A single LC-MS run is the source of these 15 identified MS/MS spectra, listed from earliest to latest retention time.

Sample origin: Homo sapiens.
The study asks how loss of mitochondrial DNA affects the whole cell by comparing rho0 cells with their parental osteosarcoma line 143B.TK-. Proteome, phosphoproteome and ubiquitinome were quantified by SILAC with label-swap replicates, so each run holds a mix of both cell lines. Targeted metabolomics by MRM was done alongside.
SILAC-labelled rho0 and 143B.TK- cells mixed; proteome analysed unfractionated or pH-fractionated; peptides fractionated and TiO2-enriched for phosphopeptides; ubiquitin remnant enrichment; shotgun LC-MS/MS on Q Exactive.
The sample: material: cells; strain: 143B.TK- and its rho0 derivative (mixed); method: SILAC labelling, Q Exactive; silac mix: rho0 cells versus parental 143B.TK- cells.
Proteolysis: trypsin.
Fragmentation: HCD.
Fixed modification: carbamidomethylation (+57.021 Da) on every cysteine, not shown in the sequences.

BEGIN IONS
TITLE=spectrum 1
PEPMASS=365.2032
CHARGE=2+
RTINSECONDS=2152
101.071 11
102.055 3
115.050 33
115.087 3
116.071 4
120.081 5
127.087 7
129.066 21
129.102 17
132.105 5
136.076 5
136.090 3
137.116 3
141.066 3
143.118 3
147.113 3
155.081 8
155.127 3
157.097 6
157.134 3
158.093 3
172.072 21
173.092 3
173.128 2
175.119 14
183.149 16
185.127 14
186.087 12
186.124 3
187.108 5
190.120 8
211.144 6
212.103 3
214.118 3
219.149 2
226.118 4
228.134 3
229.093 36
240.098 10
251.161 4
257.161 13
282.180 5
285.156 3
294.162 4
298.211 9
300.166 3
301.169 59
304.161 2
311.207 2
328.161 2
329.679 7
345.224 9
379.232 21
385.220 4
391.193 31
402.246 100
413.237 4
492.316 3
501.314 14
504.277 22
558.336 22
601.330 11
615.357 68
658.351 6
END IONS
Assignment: [Carbamyl]-AGGVGGLR (confidence 99%)
Error: -1.5 ppm | Explained intensity: 49% | Organism: Homo sapiens | Residues whose order the peaks leave open: G6-L7
Explained peaks:
mz,ion
402.25,y(4)
615.36,y(7)
229.09,b(3)
115.05,b(1)
558.34,y(6)
172.07,b(2)
129.10,internal GV-CO
501.31,y(5)
175.12,y(1)
345.22,y(3)
157.10,internal GV
251.16,y(5)²⁺
385.22,y(4)-NH3
300.17,a(4)
158.09,y(1)-NH3
228.13,internal GGL
214.12,internal GGV
328.16,b(4)

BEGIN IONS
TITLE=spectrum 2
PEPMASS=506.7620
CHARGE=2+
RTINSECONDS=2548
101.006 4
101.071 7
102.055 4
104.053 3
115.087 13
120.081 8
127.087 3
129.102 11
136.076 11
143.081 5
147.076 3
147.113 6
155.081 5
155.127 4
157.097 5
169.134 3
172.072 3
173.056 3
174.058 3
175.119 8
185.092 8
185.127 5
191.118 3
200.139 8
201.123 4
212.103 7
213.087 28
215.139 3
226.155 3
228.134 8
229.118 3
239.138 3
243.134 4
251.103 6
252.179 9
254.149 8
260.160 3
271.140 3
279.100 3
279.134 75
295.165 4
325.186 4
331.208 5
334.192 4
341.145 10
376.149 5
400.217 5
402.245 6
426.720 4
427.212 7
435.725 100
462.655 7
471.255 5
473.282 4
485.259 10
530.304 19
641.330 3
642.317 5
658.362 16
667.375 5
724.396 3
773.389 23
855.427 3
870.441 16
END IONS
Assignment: [Carbamyl]-VPDQGAAGVR (confidence 99%)
Error: -0.3 ppm | Explained intensity: 44% | Organism: Homo sapiens | Residues whose order the peaks leave open: G8-V9
Explained peaks:
mz,ion
435.73,y(9)²⁺
773.39,y(8)
530.30,y(6)
658.36,y(7)
870.44,y(9)
115.09,a(1)
341.15,internal PDQ
228.13,internal AGV
175.12,y(1)
101.07,immonium Q
427.21,y(9)-NH3²⁺
402.25,y(4)
331.21,y(3)
143.08,b(1)
426.72,y(9)-H2O²⁺
473.28,y(5)
641.33,y(7)-NH3

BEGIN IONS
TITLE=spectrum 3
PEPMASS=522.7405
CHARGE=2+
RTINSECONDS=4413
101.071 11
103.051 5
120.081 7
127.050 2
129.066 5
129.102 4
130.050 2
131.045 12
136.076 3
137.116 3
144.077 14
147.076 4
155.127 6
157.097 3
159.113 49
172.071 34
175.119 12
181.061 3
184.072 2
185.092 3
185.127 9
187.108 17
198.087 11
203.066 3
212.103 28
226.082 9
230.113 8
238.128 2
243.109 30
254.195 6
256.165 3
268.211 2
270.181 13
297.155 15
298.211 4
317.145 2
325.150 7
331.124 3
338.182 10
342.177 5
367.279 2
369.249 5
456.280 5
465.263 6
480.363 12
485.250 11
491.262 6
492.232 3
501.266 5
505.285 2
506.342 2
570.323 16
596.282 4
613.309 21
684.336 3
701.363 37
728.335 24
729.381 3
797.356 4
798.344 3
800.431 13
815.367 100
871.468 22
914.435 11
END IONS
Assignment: [Carbamyl]-SVSDQFYR (confidence 99%)
Error: -0.7 ppm | Explained intensity: 41% | Organism: Homo sapiens | Residues whose order the peaks leave open: none
Explained peaks:
mz,ion
815.37,y(6)
212.10,b(2)-H2O
728.34,y(5)
613.31,y(4)
175.12,y(1)
131.05,b(1)
485.25,y(3)
101.07,immonium Q
914.44,y(7)
338.18,y(2)
230.11,b(2)
120.08,immonium F
103.05,a(1)
797.36,y(6)-H2O
596.28,y(4)-NH3
136.08,immonium Y
798.34,y(6)-NH3
331.12,internal SDQ
317.15,b(3)

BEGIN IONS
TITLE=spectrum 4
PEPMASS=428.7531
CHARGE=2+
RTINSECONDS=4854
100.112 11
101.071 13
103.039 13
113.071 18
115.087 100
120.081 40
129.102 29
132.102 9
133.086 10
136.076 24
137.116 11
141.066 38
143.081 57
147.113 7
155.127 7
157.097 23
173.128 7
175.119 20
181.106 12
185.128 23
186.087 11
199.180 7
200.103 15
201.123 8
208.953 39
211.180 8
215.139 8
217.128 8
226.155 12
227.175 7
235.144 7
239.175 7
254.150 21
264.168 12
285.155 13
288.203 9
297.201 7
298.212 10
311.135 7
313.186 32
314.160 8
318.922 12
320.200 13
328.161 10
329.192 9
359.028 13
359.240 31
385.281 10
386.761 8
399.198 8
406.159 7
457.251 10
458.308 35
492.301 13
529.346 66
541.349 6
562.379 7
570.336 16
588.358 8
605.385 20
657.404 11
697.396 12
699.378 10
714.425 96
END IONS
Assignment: [Carbamyl]-VGQAVALR (confidence 99%)
Error: -1.2 ppm | Explained intensity: 45% | Organism: Homo sapiens | Residues whose order the peaks leave open: none
Explained peaks:
mz,ion
115.09,a(1)
714.43,y(7)
529.35,y(5)
143.08,b(1)
458.31,y(4)
359.24,y(3)
185.13,internal AL
175.12,y(1)
200.10,b(2)
101.07,immonium Q
697.40,y(7)-NH3
186.09,internal GQ
657.40,y(6)
328.16,b(3)
288.20,y(2)
399.20,b(4)
311.14,b(3)-NH3

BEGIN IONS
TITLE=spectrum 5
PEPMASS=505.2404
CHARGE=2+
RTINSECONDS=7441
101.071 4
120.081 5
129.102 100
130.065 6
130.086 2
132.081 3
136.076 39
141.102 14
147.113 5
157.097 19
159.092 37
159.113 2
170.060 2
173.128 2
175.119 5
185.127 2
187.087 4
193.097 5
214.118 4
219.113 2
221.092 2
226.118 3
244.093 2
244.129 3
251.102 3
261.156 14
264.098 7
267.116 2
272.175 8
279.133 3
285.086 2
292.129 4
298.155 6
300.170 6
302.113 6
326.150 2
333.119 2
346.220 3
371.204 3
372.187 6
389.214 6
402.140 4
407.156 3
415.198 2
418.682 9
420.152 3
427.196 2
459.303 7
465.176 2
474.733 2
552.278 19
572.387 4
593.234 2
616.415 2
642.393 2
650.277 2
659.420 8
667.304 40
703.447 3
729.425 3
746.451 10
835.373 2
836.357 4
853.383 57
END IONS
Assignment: [Carbamyl]-IWDYQNK (confidence 99%)
Error: -0.2 ppm | Explained intensity: 71% | Organism: Homo sapiens | Residues whose order the peaks leave open: none
Explained peaks:
mz,ion
129.10,a(1)
853.38,y(6)
667.30,y(5)
136.08,immonium Y
159.09,immonium W
157.10,b(1)
552.28,y(4)
261.16,y(2)
418.68,y(6)-NH3²⁺
302.11,internal WD
389.21,y(3)
372.19,y(3)-NH3
147.11,y(1)
836.36,y(6)-NH3
101.07,immonium Q
292.13,internal YQ
244.13,y(2)-NH3
371.20,y(3)-H2O
407.16,internal DYQ
130.09,y(1)-NH3
427.20,y(6)²⁺
465.18,internal WDY
835.37,y(6)-H2O
650.28,y(5)-NH3
593.23,internal WDYQ

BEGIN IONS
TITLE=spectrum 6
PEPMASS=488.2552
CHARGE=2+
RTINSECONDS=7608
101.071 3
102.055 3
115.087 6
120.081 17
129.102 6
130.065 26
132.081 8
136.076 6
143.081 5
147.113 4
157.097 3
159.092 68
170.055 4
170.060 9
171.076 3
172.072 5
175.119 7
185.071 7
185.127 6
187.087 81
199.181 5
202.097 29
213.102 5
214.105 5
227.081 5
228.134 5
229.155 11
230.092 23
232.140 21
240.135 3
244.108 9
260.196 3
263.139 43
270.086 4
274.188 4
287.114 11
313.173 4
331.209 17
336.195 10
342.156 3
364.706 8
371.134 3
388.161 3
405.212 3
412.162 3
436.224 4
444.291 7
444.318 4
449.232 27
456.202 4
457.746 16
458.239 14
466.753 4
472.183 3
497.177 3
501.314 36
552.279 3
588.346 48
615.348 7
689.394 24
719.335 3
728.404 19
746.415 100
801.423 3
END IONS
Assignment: [Carbamyl]-WGTSGLVGR (confidence 99%)
Error: +2.5 ppm | Explained intensity: 52% | Organism: Homo sapiens | Residues whose order the peaks leave open: none
Explained peaks:
mz,ion
746.42,y(8)
159.09,immonium W
588.35,y(6)
501.31,y(5)
202.10,a(1)
689.39,y(7)
230.09,b(1)
232.14,y(2)
728.40,y(8)-H2O
331.21,y(3)
287.11,b(2)
336.20,y(7)-H2O²⁺
364.71,y(8)-H2O²⁺
175.12,y(1)
444.29,y(4)
129.10,internal VG-CO
388.16,b(3)
157.10,internal VG

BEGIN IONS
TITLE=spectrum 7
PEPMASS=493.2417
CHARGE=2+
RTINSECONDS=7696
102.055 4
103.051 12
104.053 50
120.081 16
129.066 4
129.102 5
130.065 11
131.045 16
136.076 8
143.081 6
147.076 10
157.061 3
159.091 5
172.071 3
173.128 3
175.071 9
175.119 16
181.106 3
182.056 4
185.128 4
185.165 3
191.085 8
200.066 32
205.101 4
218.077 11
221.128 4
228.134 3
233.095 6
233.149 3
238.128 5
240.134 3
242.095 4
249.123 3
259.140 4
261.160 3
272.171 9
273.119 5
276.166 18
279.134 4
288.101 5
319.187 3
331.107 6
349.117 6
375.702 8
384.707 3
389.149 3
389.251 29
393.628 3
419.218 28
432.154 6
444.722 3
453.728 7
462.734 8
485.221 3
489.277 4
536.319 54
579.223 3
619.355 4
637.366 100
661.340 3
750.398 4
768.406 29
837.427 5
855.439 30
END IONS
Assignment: [Carbamyl]-SSMTFLTR (confidence 99%)
Error: -1.0 ppm | Explained intensity: 75% | Organism: Homo sapiens | Residues whose order the peaks leave open: none
Explained peaks:
mz,ion
637.37,y(5)
536.32,y(4)
104.05,immonium M
200.07,b(2)-H2O
855.44,y(7)
768.41,y(6)
389.25,y(3)
419.22,y(7)-H2O²⁺
276.17,y(2)
131.05,b(1)
175.12,y(1)
120.08,immonium F
103.05,a(1)
218.08,b(2)
375.70,y(6)-H2O²⁺
432.15,b(4)-H2O
233.10,internal MT
331.11,b(3)-H2O
349.12,b(3)
837.43,y(7)-H2O
750.40,y(6)-H2O
619.36,y(5)-H2O
259.14,y(2)-NH3
221.13,internal TF-CO
205.10,internal MT-CO
261.16,internal FL
319.19,y(5)²⁺
249.12,internal TF
384.71,y(6)²⁺
579.22,b(5)-H2O

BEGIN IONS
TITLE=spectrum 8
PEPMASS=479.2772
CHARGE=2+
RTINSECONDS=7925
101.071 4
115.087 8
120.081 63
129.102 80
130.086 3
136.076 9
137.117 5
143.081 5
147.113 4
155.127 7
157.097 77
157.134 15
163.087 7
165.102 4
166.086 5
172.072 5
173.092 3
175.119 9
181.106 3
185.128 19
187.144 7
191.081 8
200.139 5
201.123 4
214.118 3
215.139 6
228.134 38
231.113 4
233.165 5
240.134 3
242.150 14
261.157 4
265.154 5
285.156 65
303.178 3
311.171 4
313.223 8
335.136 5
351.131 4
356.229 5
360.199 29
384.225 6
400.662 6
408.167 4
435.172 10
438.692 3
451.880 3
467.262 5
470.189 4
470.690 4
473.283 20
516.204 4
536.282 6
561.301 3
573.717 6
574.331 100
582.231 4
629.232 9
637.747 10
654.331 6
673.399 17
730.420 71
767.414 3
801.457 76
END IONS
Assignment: [Carbamyl]-LAGVTLGQR (confidence 99%)
Error: -0.5 ppm | Explained intensity: 66% | Organism: Homo sapiens | Residues whose order the peaks leave open: none
Explained peaks:
mz,ion
574.33,y(5)
129.10,a(1)
157.10,b(1)
801.46,y(8)
730.42,y(7)
285.16,b(3)
228.13,b(2)
360.20,y(3)
473.28,y(4)
673.40,y(6)
175.12,y(1)
187.14,internal TL-CO
215.14,internal TL
384.23,b(4)
467.26,b(5)-H2O
200.14,a(2)
356.23,a(4)
101.07,immonium Q
201.12,internal VT
303.18,y(2)

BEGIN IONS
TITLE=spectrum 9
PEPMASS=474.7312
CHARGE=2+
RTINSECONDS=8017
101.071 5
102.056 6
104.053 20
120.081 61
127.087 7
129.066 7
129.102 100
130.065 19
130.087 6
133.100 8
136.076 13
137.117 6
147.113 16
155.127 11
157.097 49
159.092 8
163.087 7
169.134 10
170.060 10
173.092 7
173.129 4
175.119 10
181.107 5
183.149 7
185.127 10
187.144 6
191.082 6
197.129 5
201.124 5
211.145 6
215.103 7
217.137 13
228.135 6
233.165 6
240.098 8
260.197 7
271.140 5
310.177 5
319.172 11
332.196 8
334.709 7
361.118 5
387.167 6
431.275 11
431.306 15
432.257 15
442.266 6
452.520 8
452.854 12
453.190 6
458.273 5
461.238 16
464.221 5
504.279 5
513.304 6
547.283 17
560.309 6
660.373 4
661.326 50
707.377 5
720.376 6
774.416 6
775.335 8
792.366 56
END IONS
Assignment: [Carbamyl]-IMNDLSGR (confidence 99%)
Error: -1.7 ppm | Explained intensity: 44% | Organism: Homo sapiens | Residues whose order the peaks leave open: S6-G7
Explained peaks:
mz,ion
129.10,a(1)
792.37,y(7)
661.33,y(6)
157.10,b(1)
104.05,immonium M
547.28,y(5)
432.26,y(4)
319.17,y(3)
175.12,y(1)
775.34,y(7)-NH3
201.12,internal LS
361.12,internal MND
173.13,internal LS-CO

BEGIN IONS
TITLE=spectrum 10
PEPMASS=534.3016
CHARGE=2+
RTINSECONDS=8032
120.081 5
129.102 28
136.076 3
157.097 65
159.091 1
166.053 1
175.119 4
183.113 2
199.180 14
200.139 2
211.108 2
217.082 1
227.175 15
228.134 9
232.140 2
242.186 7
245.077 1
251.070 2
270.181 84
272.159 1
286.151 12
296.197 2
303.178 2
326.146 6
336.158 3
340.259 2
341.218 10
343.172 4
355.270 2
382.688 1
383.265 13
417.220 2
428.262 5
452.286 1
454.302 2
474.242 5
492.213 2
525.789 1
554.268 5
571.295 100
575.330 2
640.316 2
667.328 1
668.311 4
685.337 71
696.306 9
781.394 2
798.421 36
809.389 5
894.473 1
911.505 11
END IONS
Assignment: [Carbamyl]-LLLNPGNQR (confidence 99%)
Error: +0.3 ppm | Explained intensity: 89% | Organism: Homo sapiens | Residues whose order the peaks leave open: none
Explained peaks:
mz,ion
571.30,y(5)
270.18,b(2)
685.34,y(6)
157.10,b(1)
798.42,y(7)
129.10,a(1)
227.18,internal LL
199.18,internal LL-CO
383.27,b(3)
286.15,y(5)²⁺
911.51,y(8)
341.22,internal LLN
228.13,internal LN
242.19,a(2)
474.24,y(4)
554.27,y(5)-NH3
343.17,y(6)²⁺
668.31,y(6)-NH3
175.12,y(1)
781.39,y(7)-NH3
355.27,a(3)
303.18,y(2)
200.14,internal LN-CO
417.22,y(3)
525.79,precursor-NH3²⁺
894.47,y(8)-NH3

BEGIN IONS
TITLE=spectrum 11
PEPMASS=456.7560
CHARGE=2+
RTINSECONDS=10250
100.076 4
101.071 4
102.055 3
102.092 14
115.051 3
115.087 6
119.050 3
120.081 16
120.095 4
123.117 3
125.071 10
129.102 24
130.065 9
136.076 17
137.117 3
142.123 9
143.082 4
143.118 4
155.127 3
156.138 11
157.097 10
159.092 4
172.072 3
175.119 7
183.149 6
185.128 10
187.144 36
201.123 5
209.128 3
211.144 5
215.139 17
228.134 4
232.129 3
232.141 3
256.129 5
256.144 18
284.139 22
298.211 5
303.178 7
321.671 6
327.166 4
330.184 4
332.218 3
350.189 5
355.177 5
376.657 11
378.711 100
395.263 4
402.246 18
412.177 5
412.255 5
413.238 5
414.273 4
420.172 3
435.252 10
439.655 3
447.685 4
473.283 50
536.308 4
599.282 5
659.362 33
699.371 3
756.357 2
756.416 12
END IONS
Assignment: [Carbamyl]-LPWAVAGR (confidence 99%)
Error: -0.3 ppm | Explained intensity: 51% | Organism: Homo sapiens | Residues whose order the peaks leave open: none
Explained peaks:
mz,ion
378.71,y(7)²⁺
473.28,y(5)
659.36,y(6)
129.10,a(1)
284.14,internal PW
256.14,internal PW-CO
402.25,y(4)
756.42,y(7)
157.10,b(1)
303.18,y(3)
175.12,y(1)
321.67,y(6)-NH3²⁺
355.18,internal PWA
228.13,internal VAG
330.18,y(6)²⁺
159.09,immonium W
232.14,y(2)

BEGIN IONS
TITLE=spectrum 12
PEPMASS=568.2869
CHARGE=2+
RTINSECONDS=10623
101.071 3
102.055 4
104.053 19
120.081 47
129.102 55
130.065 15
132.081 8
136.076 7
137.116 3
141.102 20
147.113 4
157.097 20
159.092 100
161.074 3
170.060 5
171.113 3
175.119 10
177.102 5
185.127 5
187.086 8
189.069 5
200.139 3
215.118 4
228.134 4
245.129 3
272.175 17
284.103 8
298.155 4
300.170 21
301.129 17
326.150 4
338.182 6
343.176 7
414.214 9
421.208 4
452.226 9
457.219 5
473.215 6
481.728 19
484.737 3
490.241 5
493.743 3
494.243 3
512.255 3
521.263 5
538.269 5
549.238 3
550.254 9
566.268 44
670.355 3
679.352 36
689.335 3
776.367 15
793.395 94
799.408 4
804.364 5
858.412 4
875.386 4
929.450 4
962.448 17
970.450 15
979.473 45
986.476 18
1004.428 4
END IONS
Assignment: [Carbamyl]-LWNLNNYR (confidence 99%)
Error: +1.9 ppm | Explained intensity: 62% | Organism: Homo sapiens | Residues whose order the peaks leave open: none
Explained peaks:
mz,ion
159.09,immonium W
793.40,y(6)
129.10,a(1)
979.47,y(7)
566.27,y(4)
679.35,y(5)
157.10,b(1)
481.73,y(7)-NH3²⁺
962.45,y(7)-NH3
301.13,internal WN
776.37,y(6)-NH3
175.12,y(1)
452.23,y(3)
414.21,internal WNL
136.08,immonium Y
343.18,b(2)
338.18,y(2)
490.24,y(7)²⁺
457.22,b(3)
228.13,internal NL
549.24,y(4)-NH3
200.14,internal NL-CO

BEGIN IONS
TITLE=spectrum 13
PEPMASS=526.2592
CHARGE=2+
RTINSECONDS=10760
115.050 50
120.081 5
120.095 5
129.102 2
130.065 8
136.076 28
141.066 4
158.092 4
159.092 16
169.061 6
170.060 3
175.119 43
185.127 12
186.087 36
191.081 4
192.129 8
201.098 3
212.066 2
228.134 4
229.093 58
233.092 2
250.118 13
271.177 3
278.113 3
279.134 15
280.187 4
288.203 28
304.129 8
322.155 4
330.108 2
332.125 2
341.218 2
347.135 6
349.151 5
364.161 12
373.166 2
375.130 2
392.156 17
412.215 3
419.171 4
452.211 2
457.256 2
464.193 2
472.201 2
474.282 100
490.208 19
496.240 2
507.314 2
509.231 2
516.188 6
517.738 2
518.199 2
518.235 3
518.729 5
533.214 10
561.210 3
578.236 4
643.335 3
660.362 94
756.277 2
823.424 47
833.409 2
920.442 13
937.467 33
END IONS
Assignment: [Carbamyl]-ANYWWLR (confidence 99%)
Error: +0.3 ppm | Explained intensity: 74% | Organism: Homo sapiens | Residues whose order the peaks leave open: none
Explained peaks:
mz,ion
474.28,y(3)
660.36,y(4)
229.09,b(2)
115.05,b(1)
823.42,y(5)
175.12,y(1)
937.47,y(6)
136.08,immonium Y
288.20,y(2)
392.16,b(3)
159.09,immonium W
250.12,internal NY-CO
920.44,y(6)-NH3
364.16,a(3)
158.09,y(1)-NH3
578.24,b(4)
643.34,y(4)-NH3
201.10,a(2)
412.22,y(5)²⁺
278.11,internal NY
271.18,y(2)-NH3
561.21,b(4)-NH3
212.07,b(2)-NH3
464.19,internal NYW
457.26,y(3)-NH3
375.13,b(3)-NH3
373.17,internal WW

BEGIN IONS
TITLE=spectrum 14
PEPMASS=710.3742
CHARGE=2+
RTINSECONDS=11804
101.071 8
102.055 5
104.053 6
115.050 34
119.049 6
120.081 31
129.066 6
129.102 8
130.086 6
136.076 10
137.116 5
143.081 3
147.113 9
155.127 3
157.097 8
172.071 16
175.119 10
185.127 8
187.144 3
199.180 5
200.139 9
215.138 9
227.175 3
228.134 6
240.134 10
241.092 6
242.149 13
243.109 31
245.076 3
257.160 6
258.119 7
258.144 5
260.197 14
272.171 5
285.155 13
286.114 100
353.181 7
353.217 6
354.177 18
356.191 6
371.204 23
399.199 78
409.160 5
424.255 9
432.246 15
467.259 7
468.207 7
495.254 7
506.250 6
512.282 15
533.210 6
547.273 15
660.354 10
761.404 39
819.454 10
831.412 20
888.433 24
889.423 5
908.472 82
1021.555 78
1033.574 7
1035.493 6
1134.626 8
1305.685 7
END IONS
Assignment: [Carbamyl]-AGNILFTLDGDIK (confidence 99%)
Error: -4.7 ppm | Explained intensity: 66% | Organism: Homo sapiens | Residues whose order the peaks leave open: G10-D11
Explained peaks:
mz,ion
286.11,b(3)
908.47,y(8)
1021.56,y(9)
399.20,b(4)
761.40,y(7)
115.05,b(1)
120.08,immonium F
371.20,a(4)
172.07,b(2)
547.27,y(5)
512.28,b(5)
432.25,y(4)
260.20,y(2)
285.16,internal GNI
660.35,y(6)
147.11,y(1)
215.14,internal TL
200.14,internal NI-CO
129.10,y(1)-H2O
258.12,a(3)
495.25,b(5)-NH3
130.09,y(1)-NH3
228.13,internal NI
199.18,internal IL-CO
227.18,internal IL
187.14,internal TL-CO

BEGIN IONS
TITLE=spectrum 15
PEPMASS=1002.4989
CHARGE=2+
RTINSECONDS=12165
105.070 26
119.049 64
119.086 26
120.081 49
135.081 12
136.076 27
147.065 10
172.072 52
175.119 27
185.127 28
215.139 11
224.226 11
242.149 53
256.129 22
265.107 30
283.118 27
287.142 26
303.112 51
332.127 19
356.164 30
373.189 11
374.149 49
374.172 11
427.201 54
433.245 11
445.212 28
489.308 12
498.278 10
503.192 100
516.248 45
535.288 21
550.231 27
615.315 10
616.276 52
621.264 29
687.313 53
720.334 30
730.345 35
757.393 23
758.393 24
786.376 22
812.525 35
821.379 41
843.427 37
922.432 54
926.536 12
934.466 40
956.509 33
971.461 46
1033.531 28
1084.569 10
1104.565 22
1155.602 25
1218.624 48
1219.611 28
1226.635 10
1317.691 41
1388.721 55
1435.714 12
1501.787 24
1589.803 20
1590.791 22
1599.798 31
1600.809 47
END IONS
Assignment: [Carbamyl]-QMAEIAVNAVLTVADMER (confidence 99%)
Error: +0.8 ppm | Explained intensity: 45% | Organism: Homo sapiens | Residues whose order the peaks leave open: D15-E17
Explained peaks:
mz,ion
503.19,b(4)
1388.72,y(13)
687.31,b(6)
172.07,b(1)
616.28,b(5)
303.11,b(2)
374.15,b(3)
1218.62,y(11)
971.46,b(9)
821.38,y(7)
1317.69,y(12)
934.47,y(8)
720.33,y(6)
621.26,y(5)
1033.53,y(9)
445.21,internal MAEI
185.13,internal IA
550.23,y(4)
175.12,y(1)
786.38,b(7)
1104.57,y(10)
332.13,internal MAE
215.14,internal LT